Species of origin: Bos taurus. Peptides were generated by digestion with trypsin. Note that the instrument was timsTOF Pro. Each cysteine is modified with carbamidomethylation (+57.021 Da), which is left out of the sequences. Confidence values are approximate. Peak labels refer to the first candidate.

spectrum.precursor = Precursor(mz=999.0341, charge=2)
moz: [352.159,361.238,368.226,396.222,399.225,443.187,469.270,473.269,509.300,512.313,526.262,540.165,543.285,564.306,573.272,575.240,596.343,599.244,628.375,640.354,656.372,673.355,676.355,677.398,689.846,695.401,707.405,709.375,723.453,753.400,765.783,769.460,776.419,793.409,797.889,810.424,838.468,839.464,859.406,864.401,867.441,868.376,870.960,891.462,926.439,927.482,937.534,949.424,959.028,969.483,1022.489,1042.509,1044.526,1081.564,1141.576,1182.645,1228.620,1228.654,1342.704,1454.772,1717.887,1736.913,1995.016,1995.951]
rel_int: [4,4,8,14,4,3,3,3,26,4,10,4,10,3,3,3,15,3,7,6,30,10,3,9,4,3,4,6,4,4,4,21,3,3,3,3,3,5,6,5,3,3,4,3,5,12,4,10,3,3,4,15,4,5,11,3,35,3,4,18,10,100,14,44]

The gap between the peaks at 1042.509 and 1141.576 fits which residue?
The match is valine (V): gap 99.067, residue mass 99.068.

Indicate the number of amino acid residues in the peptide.
Peptide length = 18 residues.

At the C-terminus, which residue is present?
That is lysine (K).

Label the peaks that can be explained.
361.238: y3 +LTK, 709.375: y6 +ANY, 927.482: y8 +FA, 1042.509: y9 +D, 1141.576: y10 +V, 1228.620: y11 +S, 1454.772: y13 +LI, 1736.913: y16 +PNA, 543.285: b5, 656.372: b6 +L, 769.460: b7 +I, 526.262: b5-NH3, 838.468: b8-H2O, 839.464: b8-NH3, 937.534: b9-H2O, 1342.704: b13-NH3, 628.375: a6, 396.222: internal-LPNA, 509.300: internal-PNALI

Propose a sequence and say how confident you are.
FLPNALISVDFAANYLTK
Confidence in the match: secure

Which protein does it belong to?
Podocan (PODN, E1BHH6), residues 195 to 212.